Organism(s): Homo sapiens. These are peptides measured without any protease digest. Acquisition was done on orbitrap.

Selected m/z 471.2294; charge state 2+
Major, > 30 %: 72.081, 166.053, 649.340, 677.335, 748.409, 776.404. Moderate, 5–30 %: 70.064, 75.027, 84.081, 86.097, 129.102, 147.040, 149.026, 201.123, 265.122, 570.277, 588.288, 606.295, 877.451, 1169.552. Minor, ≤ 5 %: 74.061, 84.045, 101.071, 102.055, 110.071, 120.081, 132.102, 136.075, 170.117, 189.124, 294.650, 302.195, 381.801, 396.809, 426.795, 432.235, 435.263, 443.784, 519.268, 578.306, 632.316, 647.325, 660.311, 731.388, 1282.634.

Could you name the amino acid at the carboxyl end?
Methionine, i.e. M.

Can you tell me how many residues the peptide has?
Residues: 8.

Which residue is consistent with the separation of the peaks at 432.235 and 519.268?
It works out to 87.033, which fits serine (S) (residue mass 87.032).

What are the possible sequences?
RFQSSAVM[Oxidation] - almost certain, 99%

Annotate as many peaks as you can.
72.081 is imm V | 84.045 is imm Q-NH3 | 101.071 is imm Q | 102.055 is y1-CH4SO | 120.081 is imm F | 166.053 is y1 | 201.123 is y2-CH4SO | 265.122 is y2 | 294.650 is b5-H2O++ | 432.235 is b3 | 519.268 is b4 | 578.306 is a5 | 588.288 is b5-H2O | 606.295 is b5 | 649.340 is a6 | 660.311 is b6-NH3 | 677.335 is b6 | 748.409 is a7 | 776.404 is b7

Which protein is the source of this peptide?
Histone H3.1 (H3C1, P68431), residues 84 to 91; number of other genes with the same peptide: 3.